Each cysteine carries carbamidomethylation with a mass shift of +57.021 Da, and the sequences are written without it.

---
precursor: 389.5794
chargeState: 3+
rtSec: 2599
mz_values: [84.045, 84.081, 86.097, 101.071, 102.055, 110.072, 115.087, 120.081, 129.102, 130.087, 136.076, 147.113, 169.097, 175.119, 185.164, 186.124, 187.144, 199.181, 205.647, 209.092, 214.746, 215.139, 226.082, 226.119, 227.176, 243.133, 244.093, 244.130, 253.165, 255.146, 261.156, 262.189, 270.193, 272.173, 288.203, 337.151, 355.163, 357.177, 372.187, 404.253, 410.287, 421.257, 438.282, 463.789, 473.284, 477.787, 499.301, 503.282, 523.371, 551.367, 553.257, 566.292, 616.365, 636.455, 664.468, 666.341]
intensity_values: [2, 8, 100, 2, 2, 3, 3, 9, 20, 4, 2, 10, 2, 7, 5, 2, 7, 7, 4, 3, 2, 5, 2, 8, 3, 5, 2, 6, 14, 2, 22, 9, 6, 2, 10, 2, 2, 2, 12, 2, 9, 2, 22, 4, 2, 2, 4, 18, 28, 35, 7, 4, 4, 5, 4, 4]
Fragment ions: 147.11 = y1, 261.16 = y2, 503.28 = y4, 616.37 = y5, 270.19 = b2, 438.28 = b4, 551.37 = b5, 129.10 = y1-H2O, 130.09 = y1-NH3, 244.13 = y2-NH3, 372.19 = y3-H2O, 253.17 = b2-NH3, 175.12 = b3-H2O²⁺, 421.26 = b4-NH3, 410.29 = a4, 523.37 = a5, 169.10 = int. PA, 199.18 = int. LI-CO, 215.14 = int. LE-CO, 226.08 = int. EN-H2O, 227.18 = int. LI, 243.13 = int. LE, 244.09 = int. EN, 357.18 = int. LEN, 84.05 = imm E-H2O, 84.08 = imm K-NH3, 86.10 = imm L/I, 102.06 = imm E
Peptide candidates:
1. LRPALILENK	high, 99%
PTMs: none
Calculated mass: 1165.7183 Da
Matched intensity: 76%
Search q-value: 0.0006
Organism: Dreissena polymorpha
Neutral mass: 1165.716 Da
Residues whose order the peaks leave open: L1-R2, P3-A4, L7-E8

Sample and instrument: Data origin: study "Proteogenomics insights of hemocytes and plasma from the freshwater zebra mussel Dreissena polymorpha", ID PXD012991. The material is from Dreissena polymorpha. Proteogenomic study of zebra mussel hemolymph combining RNA-seq-derived protein databases with shotgun proteomics to discover immune proteins in hemocytes and plasma. Four hemolymph-derived protein samples were analysed. The enzyme used for digestion was trypsin. Note that the instrument was Q Exactive.